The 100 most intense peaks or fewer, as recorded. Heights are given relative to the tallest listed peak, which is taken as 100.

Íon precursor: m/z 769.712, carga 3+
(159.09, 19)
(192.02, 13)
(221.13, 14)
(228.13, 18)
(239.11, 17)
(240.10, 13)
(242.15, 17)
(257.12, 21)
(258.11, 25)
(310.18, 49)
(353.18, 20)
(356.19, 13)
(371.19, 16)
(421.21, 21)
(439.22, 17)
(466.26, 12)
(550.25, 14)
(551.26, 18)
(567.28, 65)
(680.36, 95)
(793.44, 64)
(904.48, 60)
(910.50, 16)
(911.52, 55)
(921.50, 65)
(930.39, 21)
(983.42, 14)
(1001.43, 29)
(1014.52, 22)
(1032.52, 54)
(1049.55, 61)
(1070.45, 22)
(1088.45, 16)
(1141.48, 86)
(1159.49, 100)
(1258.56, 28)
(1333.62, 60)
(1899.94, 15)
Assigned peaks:
b11+ 1159.49
y5+ 680.36
b11-H2O+ 1141.48
y4+ 567.28
y7+ 921.50
y6+ 793.44
y8+ 1049.55
y7-NH3+ 904.48
y8-NH3+ 1032.52
y2+ 310.18
b9+ 1001.43
b12+ 1258.56
int. QE 258.11
b10-H2O+ 1070.45
y3-H2O+ 421.21
b8+ 930.39
int. QQ 257.12
int. LQE-H2O 353.18
b5+ 551.26
int. VQ 228.13
int. QI 242.15
y3+ 439.22
b10+ 1088.45
int. LQE 371.19
b9-H2O+ 983.42
y4-NH3+ 550.25
int. VQQ 356.19
int. QE-H2O 240.10
Rank 1: VGQEHYDTASAVQQILQEYK
ID confidence: confident, 99%
Lower-ranked matches: none
Chemical formula: C101H155N27O35
Theoretical neutral mass: 2306.1179 Da
From protein: ATP synthase subunit beta (BJF96_g6246, A0A2J8CRE1)
Residues: 400-419
Measured neutral mass: 2306.114 Da
Specificity: one end was not made by the enzyme

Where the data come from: Species of origin: Verticillium dahliae JR2. Experimental condition: strain: JR2; material: mycelium; medium: potato dextrose medium; time: 72 h growth; extract: GFP-Trap affinity pull-down. The peptides come from proteins digested with trypsin. Instrument of acquisition: Q Exactive HF. The software merged each recognised isotope cluster into one peak at charge 1.